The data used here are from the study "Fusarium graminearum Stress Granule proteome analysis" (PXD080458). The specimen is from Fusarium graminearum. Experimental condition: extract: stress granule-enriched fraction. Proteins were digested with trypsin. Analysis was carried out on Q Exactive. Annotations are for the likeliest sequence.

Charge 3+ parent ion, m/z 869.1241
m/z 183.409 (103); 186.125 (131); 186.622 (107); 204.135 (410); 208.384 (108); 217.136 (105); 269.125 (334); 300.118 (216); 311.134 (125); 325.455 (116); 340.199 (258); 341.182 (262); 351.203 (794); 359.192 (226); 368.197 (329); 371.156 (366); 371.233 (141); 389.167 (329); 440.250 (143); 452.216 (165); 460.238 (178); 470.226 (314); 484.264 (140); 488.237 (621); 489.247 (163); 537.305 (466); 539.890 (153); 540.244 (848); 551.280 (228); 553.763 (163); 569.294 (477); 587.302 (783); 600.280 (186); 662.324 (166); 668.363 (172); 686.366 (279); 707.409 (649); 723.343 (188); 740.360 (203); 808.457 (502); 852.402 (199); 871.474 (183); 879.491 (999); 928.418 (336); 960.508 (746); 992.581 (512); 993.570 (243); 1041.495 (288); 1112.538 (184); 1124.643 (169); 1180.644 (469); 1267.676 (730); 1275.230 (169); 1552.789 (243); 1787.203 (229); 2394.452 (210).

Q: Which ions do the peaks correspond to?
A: 204.135 -> y2 +GK | 351.203 -> y3 +F | 537.305 -> y5 +SV | 707.409 -> y7 +GL | 808.457 -> y8 +T | 879.491 -> y9 +A | 440.250 -> y9^2 | 992.581 -> y10 +I | 1180.644 -> y12 +GM | 1267.676 -> y13 +S | 1552.789 -> y16 +GDI | 960.508 -> y20^2 | 389.167 -> b4 | 488.237 -> b5 +V | 587.302 -> b6 +V | 686.366 -> b7 +V | 186.125 -> y2-H2O | 300.118 -> b3-H2O | 371.156 -> b4-H2O | 470.226 -> b5-H2O | 569.294 -> b6-H2O | 668.363 -> b7-H2O | 460.238 -> a5 | 269.125 -> int PGN | 359.192 -> int STAV | 540.244 -> int PGNVGD

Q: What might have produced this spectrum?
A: ESTAVVVPGNVGDISGMIATGLSVFGK (confidence 99%)

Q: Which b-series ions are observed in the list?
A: b4, b5, b6 and b7.

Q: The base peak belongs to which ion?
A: Peak m/z 879.491 -> y9: the last 9 residues (ATGLSVFGK), charge 1+.

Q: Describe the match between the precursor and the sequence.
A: With a calculated m/z of 869.1229, the error comes to +1.4 ppm.

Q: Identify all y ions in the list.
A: y2, y3, y5, y7, y8, y9, y10, y12, y13, y16 and y20.